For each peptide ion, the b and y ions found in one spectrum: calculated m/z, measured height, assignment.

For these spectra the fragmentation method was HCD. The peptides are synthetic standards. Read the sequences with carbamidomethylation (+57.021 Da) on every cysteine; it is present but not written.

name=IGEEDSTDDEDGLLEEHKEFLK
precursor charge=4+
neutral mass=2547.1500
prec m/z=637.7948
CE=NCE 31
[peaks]
(147.113, 430) [y1], (171.113, 320) [b2], (260.197, 190) [y2], (300.155, 180) [b3], (407.265, 160) [y3], (429.198, 200) [b4]
(465.756, 80) [y7^2+], (530.277, 90) [y8^2+], (536.308, 90) [y4], (544.225, 290) [b5], (586.819, 719) [y9^2+], (631.257, 120) [b6]
(643.361, 210) [y10^2+], (664.403, 260) [y5], (671.872, 969) [y11^2+], (729.385, 999) [y12^2+], (793.907, 390) [y13^2+], (801.462, 180) [y6]
(847.332, 170) [b8], (851.420, 420) [y14^2+], (908.934, 290) [y15^2+], (930.504, 170) [y7], (959.457, 90) [y16^2+], (962.359, 200) [b9]
(1059.547, 220) [y8], (1172.631, 160) [y9]

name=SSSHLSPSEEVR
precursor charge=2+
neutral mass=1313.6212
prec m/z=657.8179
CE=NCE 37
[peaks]
(175.071, 20) [b2], (175.119, 170) [y1], (274.187, 290) [y2], (399.162, 400) [b4], (403.230, 70) [y3], (512.246, 150) [b5]
(527.270, 90) [y9^2+], (532.273, 30) [y4], (570.786, 20) [y10^2+], (599.278, 80) [b6], (619.305, 40) [y5], (716.357, 559) [y6]
(803.389, 999) [y7], (916.473, 599) [y8], (1041.448, 20) [b10], (1053.532, 50) [y9], (1140.564, 20) [y10]

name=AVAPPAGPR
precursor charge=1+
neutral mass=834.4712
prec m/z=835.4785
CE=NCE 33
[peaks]
(171.113, 79) [b2], (175.119, 105) [y1], (272.172, 131) [y2], (329.193, 131) [y3], (339.203, 105) [b4], (497.283, 105) [y5]
(507.293, 131) [b6], (564.314, 421) [b7], (594.336, 999) [y6], (665.373, 131) [y7]

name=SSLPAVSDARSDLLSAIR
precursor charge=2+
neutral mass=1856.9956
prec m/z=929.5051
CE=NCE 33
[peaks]
(175.071, 20) [b2], (175.119, 310) [y1], (288.203, 20) [y2], (359.240, 20) [y3], (385.208, 20) [b4], (456.245, 30) [b5]
(551.322, 999) [y10^2+], (555.314, 20) [b6], (559.356, 20) [y5], (608.836, 20) [y11^2+], (652.352, 20) [y12^2+], (672.440, 480) [y6]
(785.931, 270) [y15^2+], (787.467, 20) [y7], (842.473, 40) [y16^2+], (874.499, 110) [y8], (984.511, 20) [b10], (1101.637, 40) [y10]
(1186.570, 320) [b12], (1412.738, 50) [b14], (1683.891, 60) [b17]

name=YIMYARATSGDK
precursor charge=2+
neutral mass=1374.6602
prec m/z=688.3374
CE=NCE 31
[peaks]
(147.113, 434) [y1], (262.140, 43) [y2], (277.155, 521) [b2], (319.161, 130) [y3], (406.193, 130) [y4], (408.195, 87) [b3]
(484.743, 87) [y9^2+], (507.241, 43) [y5], (550.264, 608) [y10^2+], (578.278, 43) [y6], (606.806, 348) [y11^2+], (805.416, 217) [y8]
(968.480, 478) [y9], (1099.520, 999) [y10], (1212.604, 43) [y11], (1229.562, 304) [b11]

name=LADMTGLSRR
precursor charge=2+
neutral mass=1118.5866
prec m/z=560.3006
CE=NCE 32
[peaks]
(175.119, 307) [y1], (185.128, 154) [b2], (300.155, 230) [b3], (410.727, 999) [y7^2+], (468.240, 154) [y8^2+], (503.759, 384) [y9^2+]
(689.405, 77) [y6], (945.482, 77) [b9]

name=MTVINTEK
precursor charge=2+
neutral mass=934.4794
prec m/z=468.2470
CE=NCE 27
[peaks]
(147.113, 40) [y1], (233.095, 340) [b2], (276.155, 30) [y2], (332.164, 40) [b3], (352.203, 30) [y6^2+], (377.203, 60) [y3]
(402.727, 20) [y7^2+], (491.246, 220) [y4], (604.330, 539) [y5], (703.398, 999) [y6], (804.446, 729) [y7]

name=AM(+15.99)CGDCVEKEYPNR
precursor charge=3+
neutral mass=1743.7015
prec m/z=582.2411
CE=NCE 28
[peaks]
(175.119, 10) [y1], (219.080, 120) [b2], (379.110, 20) [b3], (386.215, 80) [y3], (403.711, 20) [y6^2+], (468.233, 10) [y7^2+]
(549.278, 60) [y4], (597.782, 70) [y9^2+], (655.296, 30) [y10^2+], (678.321, 50) [y5], (683.806, 230) [y11^2+], (763.822, 999) [y12^2+]
(806.416, 30) [y6], (837.339, 30) [y13^2+], (935.458, 30) [y7]

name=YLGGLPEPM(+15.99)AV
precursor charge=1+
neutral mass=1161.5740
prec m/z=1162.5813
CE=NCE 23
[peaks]
(433.212, 420) [y4], (504.282, 70) [b5], (601.334, 20) [b6], (659.307, 999) [y6], (730.377, 280) [b7], (772.391, 40) [y7]
(829.412, 30) [y8], (886.434, 120) [y9], (974.465, 40) [b9], (1045.502, 100) [b10]